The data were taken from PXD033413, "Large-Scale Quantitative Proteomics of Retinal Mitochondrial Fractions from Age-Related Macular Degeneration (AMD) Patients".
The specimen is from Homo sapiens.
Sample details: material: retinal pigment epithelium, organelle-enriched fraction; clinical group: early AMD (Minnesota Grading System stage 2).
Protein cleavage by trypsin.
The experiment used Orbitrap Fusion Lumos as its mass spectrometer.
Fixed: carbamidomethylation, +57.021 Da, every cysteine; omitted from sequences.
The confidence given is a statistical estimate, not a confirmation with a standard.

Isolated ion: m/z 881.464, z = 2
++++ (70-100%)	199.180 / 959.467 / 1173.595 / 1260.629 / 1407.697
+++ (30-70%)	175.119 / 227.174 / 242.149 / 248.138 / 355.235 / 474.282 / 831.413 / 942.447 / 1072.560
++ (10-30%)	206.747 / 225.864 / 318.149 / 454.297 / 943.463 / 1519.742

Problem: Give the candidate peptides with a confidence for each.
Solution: LLQFSTIQQNDWLR (0.99)

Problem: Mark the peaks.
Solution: 175.119 [y1], 199.180 [a2], 227.174 [b2], 242.149 [internal-LQ], 355.235 [b3], 474.282 [y3], 831.413 [y6], 942.447 [y7-NH3], 959.467 [y7], 1072.560 [y8], 1173.595 [y9], 1260.629 [y10], 1407.697 [y11]

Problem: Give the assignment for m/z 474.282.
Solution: m/z 474.282 is due to y3, that is, the last 3 residues (WLR), charge 1+.

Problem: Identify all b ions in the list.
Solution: b2 and b3.

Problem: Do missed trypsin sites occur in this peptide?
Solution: Missed cleavages: none.

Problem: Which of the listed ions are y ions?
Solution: y1, y3, y6, y7, y8, y9, y10 and y11.